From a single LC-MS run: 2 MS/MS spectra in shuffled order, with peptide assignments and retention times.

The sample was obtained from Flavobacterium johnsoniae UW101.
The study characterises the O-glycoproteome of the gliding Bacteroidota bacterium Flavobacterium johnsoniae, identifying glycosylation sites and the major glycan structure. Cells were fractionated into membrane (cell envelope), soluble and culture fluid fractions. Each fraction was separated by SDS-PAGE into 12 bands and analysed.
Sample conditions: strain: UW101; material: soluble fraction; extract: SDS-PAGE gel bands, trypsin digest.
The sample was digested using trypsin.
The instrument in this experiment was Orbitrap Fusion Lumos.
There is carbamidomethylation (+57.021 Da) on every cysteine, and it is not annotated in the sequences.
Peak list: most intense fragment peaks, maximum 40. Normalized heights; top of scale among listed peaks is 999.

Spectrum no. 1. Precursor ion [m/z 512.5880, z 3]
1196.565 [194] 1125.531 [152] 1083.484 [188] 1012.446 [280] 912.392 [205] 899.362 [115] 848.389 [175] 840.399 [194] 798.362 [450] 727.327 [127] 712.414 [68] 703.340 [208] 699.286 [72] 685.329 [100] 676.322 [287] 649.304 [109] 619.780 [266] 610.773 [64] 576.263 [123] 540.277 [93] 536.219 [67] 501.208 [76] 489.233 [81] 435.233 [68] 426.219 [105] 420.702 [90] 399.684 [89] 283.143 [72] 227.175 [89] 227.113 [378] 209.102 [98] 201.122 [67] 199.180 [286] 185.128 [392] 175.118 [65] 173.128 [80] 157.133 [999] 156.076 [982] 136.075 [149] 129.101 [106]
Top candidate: ALLSSSHHYAEIAH, 0.99
Identified fragments: 136.075 [immonium Y] | 156.076 [y1] | 157.133 [a2] | 173.128 [internal-LS-CO] | 185.128 [b2] | 199.180 [internal-LL-CO] | 201.122 [internal-LS] | 209.102 [y2-H2O] | 227.113 [y2] | 227.175 [internal-LL] | 420.702 [y7++] | 489.233 [y8++] | 501.208 [internal-HYAE] | 540.277 [y5] | 576.263 [y10++] | 610.773 [y11-H2O++] | 619.780 [y11++] | 676.322 [y12++] | 685.329 [y6-H2O] | 703.340 [y6] | 840.399 [y7] | 1196.565 [b11]
RT: 24.1 min

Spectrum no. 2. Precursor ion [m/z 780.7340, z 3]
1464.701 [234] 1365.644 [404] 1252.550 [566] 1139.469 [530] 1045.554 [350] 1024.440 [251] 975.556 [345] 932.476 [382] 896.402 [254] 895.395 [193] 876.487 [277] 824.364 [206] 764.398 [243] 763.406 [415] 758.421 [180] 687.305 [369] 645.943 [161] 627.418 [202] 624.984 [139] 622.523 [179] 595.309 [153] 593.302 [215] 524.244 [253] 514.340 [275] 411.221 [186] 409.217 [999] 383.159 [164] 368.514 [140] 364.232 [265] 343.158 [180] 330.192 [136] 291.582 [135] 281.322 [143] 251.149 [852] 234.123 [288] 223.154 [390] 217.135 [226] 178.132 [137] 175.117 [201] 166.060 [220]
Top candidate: LHLDNIGLVIIDEAHYN[+0.9840]SFR, 0.99
Identified fragments: 175.117 [y1] | 223.154 [a2] | 251.149 [b2] | 343.158 [internal-LDN] | 364.232 [b3] | 409.217 [y3] | 524.244 [y4] | 593.302 [b5] | 687.305 [y5] | 763.406 [b7] | 824.364 [y6] | 876.487 [b8] | 895.395 [y7] | 975.556 [b9] | 1024.440 [y8] | 1139.469 [y9] | 1252.550 [y10] | 1365.644 [y11] | 1464.701 [y12]
RT: 40.7 min